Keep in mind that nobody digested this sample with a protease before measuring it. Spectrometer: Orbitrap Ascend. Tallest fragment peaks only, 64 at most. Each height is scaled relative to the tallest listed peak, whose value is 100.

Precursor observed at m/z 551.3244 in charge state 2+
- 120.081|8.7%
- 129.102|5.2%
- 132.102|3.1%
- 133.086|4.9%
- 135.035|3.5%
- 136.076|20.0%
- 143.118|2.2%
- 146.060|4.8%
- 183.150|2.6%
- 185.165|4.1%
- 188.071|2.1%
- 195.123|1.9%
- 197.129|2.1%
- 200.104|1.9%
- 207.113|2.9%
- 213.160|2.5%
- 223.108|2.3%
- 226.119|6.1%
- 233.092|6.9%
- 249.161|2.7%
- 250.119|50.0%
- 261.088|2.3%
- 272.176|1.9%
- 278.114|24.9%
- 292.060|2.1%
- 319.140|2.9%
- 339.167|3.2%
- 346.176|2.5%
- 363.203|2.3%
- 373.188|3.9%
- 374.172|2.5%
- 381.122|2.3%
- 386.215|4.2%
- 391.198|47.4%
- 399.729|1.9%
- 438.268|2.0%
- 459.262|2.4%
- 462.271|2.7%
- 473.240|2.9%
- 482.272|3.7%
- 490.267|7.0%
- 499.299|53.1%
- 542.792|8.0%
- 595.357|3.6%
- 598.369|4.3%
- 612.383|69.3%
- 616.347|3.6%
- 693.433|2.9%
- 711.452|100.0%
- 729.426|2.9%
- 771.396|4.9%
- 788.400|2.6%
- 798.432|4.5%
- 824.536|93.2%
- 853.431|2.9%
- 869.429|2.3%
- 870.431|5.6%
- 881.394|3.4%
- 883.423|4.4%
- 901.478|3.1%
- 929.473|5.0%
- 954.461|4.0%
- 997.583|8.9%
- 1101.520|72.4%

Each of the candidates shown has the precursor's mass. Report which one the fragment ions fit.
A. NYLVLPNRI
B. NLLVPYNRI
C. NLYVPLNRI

Candidate A, NYLVLPNRI.

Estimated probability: 99%
Peak labels: 711.452 y6+, 824.536 y7+, 612.383 y5+, 499.299 y4+, 250.119 a2+, 391.198 b3+, 278.114 b2+, 136.076 imm. Y, 490.267 b4+, 185.165 internal LV-CO, 373.188 b3-H2O+, 482.272 y4-NH3+, 595.357 y5-NH3+, 132.102 y1+, 473.240 b4-NH3+, 462.271 a4+, 374.172 b3-NH3+, 213.160 internal LV, 261.088 b2-NH3+, 363.203 a3+